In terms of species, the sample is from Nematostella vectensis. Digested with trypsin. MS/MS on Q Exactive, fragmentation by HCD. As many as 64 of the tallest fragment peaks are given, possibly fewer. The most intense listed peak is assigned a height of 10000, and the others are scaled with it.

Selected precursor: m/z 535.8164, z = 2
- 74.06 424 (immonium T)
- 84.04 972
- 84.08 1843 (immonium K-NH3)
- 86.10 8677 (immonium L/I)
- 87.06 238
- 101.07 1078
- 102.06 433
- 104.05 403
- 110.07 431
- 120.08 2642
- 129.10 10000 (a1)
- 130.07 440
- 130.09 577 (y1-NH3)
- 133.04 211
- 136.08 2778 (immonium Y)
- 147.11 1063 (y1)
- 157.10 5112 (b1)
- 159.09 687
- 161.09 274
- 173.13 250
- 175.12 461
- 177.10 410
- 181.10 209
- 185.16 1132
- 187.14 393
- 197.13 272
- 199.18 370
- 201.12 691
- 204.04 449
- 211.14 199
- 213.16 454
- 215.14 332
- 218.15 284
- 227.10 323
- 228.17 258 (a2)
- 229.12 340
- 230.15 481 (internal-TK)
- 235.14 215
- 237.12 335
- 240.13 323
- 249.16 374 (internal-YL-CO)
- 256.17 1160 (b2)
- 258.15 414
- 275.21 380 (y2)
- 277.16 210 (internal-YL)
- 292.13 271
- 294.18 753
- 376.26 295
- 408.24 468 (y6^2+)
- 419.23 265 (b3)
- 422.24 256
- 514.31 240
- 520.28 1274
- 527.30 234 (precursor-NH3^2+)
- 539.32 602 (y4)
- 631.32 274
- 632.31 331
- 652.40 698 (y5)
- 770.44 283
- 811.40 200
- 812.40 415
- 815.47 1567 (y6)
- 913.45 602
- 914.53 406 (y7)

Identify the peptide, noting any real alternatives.
1. (carb)-LVYLYTKK [high, 90%]

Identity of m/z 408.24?
Ion y6^2+ is the peak at m/z 408.24: the last 6 residues (YLYTKK), charge 2+.

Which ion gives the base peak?
That peak, m/z 129.10, is a1: the first residue (L), charge 1+, minus CO.

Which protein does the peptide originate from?
Large ribosomal subunit protein eL34 (NEMVEDRAFT_v1g237122, A7SCX9), residues 30 to 37.

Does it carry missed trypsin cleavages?
1 left uncut: after K7.